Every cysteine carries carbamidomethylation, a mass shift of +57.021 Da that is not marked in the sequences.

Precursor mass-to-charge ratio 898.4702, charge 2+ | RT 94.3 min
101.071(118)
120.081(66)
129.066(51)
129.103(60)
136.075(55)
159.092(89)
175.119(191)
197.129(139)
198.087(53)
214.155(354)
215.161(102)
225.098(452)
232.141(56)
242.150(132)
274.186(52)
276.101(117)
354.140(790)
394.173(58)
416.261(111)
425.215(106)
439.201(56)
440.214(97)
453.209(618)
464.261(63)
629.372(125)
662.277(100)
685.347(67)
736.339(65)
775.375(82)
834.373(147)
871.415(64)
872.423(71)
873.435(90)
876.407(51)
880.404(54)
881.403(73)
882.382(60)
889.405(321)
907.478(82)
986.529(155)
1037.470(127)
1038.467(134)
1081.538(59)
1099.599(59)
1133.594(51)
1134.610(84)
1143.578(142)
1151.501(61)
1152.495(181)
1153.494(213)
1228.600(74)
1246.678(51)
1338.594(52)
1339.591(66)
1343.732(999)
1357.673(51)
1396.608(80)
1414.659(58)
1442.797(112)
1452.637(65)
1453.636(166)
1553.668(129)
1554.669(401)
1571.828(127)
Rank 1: SHEVPFILEDGQIVGR (0.99)
Modifications: none
Formula: C80H126N22O25
Calculated mass: 1794.9264 Da
Matched intensity: 53%
Cleavages seen: 10 of 15
Observed mass: 1794.926 Da
Residues whose order the peaks leave open: S1-H2, E9-D10, G11-V14
Peak assignments:
101.071(118) [imm(Q)]
120.081(66) [imm(F)]
129.066(51) [unassigned]
129.103(60) [unassigned]
136.075(55) [unassigned]
159.092(89) [unassigned]
175.119(191) [y1]
197.129(139) [VP internal]
198.087(53) [unassigned]
214.155(354) [QI-CO internal]
215.161(102) [QI-CO internal isotope]
225.098(452) [b2]
232.141(56) [y2]
242.150(132) [QI internal]
274.186(52) [unassigned]
276.101(117) [unassigned]
354.140(790) [b3]
394.173(58) [unassigned]
416.261(111) [unassigned]
425.215(106) [a4]
439.201(56) [unassigned]
440.214(97) [unassigned]
453.209(618) [b4]
464.261(63) [unassigned]
629.372(125) [y6]
662.277(100) [unassigned]
685.347(67) [unassigned]
736.339(65) [unassigned]
775.375(82) [unassigned]
834.373(147) [unassigned]
871.415(64) [unassigned]
872.423(71) [unassigned]
873.435(90) [y8]
876.407(51) [unassigned]
880.404(54) [unassigned]
881.403(73) [unassigned]
882.382(60) [unassigned]
889.405(321) [unassigned]
907.478(82) [unassigned]
986.529(155) [y9]
1037.470(127) [unassigned]
1038.467(134) [unassigned]
1081.538(59) [unassigned]
1099.599(59) [y10]
1133.594(51) [unassigned]
1134.610(84) [unassigned]
1143.578(142) [unassigned]
1151.501(61) [unassigned]
1152.495(181) [unassigned]
1153.494(213) [unassigned]
1228.600(74) [unassigned]
1246.678(51) [y11]
1338.594(52) [unassigned]
1339.591(66) [unassigned]
1343.732(999) [y12]
1357.673(51) [unassigned]
1396.608(80) [unassigned]
1414.659(58) [unassigned]
1442.797(112) [y13]
1452.637(65) [unassigned]
1453.636(166) [unassigned]
1553.668(129) [unassigned]
1554.669(401) [unassigned]
1571.828(127) [y14]

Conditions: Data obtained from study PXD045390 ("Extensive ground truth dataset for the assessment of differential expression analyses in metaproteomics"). For digestion, trypsin was used. Precursors were fragmented using HCD; instrument: Orbitrap Exploris 480.